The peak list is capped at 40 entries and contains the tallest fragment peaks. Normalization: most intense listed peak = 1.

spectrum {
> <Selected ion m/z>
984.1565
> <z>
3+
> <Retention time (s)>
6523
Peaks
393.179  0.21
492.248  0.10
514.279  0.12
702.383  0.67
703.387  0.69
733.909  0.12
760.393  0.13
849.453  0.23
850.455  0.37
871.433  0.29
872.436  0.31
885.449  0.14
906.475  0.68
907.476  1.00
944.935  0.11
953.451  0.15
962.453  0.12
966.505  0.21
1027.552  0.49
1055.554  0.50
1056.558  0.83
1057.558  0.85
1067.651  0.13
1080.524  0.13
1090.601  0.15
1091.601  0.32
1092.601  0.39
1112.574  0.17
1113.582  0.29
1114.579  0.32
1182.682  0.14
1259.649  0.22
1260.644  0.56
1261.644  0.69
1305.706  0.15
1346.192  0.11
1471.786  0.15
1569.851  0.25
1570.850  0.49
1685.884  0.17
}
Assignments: no assignments
Candidate: no confident match

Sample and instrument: Digestion of the proteins employed trypsin. How were the spectra acquired? On LTQ Orbitrap Velos, using CID.